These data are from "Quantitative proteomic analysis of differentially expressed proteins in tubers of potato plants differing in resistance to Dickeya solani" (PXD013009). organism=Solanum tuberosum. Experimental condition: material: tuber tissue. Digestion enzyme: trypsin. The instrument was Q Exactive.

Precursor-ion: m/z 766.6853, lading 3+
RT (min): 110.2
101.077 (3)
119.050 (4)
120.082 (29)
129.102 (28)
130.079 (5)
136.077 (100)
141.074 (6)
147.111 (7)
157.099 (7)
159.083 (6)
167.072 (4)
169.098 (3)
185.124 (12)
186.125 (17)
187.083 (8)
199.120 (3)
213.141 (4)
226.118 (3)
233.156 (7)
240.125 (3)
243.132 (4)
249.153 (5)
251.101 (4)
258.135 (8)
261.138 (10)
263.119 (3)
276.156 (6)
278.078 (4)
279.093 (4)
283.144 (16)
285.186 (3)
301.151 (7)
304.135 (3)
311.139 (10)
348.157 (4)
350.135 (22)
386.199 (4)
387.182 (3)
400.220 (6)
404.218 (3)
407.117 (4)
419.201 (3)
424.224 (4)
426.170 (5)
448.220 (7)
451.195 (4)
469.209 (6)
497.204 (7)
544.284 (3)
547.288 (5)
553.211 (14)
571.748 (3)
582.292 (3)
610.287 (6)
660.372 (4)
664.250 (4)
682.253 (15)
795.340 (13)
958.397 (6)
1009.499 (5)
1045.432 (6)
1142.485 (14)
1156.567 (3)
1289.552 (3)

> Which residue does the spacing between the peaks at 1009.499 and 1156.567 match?
The gap amounts to 147.068; the matching residue is phenylalanine (F) at residue mass 147.068.

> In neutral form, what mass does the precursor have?
From (m/z − 1.00728) × 3 we get 2297.034 Da.

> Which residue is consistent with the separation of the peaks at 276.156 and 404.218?
Observed difference: 128.062. Matching residue: glutamine (Q). Residue mass: 128.059.

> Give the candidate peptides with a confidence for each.
ADYFLVGKDFPSYIEC[Methylthio]QEK
Reliability: very high

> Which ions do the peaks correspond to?
120.082 = immonium F | 129.102 = y(1)-H2O | 136.077 = immonium Y | 147.111 = y(1) | 186.125 = GK internal | 243.132 = IE internal | 251.101 = SY internal | 276.156 = y(2) | 283.144 = YF-CO internal | 301.151 = GKD internal | 311.139 = YF internal | 348.157 = PSY internal | 350.135 = b(3) | 386.199 = y(3)-H2O | 400.220 = VGKD internal | 404.218 = y(3) | 424.224 = YFL internal | 448.220 = GKDF internal | 469.209 = a(4) | 497.204 = b(4) | 553.211 = y(4) | 571.748 = y(9)^2 | 582.292 = a(5) | 610.287 = b(5) | 682.253 = y(5) | 795.340 = y(6) | 958.397 = y(7) | 1009.499 = b(9) | 1045.432 = y(8) | 1142.485 = y(9) | 1156.567 = b(10) | 1289.552 = y(10)

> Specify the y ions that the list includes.
y1, y2, y3, y4, y5, y6, y7, y8, y9 and y10.

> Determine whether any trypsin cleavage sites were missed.
Yes: after K8 (1 in all).